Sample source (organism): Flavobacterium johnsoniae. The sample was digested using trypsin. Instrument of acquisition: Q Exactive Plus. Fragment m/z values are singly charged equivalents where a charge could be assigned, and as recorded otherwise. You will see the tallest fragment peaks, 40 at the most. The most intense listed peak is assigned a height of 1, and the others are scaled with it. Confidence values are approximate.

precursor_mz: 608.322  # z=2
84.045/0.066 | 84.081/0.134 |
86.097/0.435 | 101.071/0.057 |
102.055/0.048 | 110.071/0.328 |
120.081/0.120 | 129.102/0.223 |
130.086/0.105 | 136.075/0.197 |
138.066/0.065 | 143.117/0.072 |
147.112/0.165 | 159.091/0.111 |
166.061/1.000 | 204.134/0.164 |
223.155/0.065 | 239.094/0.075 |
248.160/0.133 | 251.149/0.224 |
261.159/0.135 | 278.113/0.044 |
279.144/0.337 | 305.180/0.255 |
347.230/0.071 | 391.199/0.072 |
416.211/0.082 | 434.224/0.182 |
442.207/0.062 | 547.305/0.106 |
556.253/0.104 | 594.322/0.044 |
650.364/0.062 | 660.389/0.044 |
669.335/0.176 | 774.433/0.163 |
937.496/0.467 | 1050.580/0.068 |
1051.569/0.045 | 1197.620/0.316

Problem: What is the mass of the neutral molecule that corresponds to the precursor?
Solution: 1214.629 Da, calculated as (m/z − 1.00728) × 2.

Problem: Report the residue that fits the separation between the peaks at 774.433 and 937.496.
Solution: The gap equals 163.063 and corresponds to tyrosine (Y), which has a residue mass of 163.063.

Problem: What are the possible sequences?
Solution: [Formyl]-HIYNLIETGK (confidence 90%)

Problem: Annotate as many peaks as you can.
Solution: [(84.045, "imm. E-H2O"), (84.081, "imm. K-NH3"), (86.097, "imm. L/I"), (102.055, "imm. E"), (110.071, "imm. H"), (129.102, "y1-H2O"), (130.086, "y1-NH3"), (136.075, "imm. Y"), (138.066, "a1"), (147.112, "y1"), (166.061, "b1"), (204.134, "y2"), (251.149, "a2"), (278.113, "int(YN)"), (279.144, "b2"), (305.180, "y3"), (391.199, "int(IYN)"), (416.211, "y4-H2O"), (434.224, "y4"), (442.207, "b3"), (547.305, "y5"), (556.253, "b4"), (660.389, "y6"), (669.335, "b5"), (774.433, "y7"), (937.496, "y8"), (1050.580, "y9")]

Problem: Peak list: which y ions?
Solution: y1, y2, y3, y4, y5, y6, y7, y8 and y9.

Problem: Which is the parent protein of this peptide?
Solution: Outer membrane lipoprotein-sorting protein (SAMN05444388_106153, A0A1M5Q2X5), residues 182 to 191 (other genes whose proteins hold it: 1).

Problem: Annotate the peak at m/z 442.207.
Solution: The peak at m/z 442.207 is b3: the first 3 residues (HIY), charge 1+.

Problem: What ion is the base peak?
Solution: It is b1 at m/z 166.061: the first residue (H), charge 1+.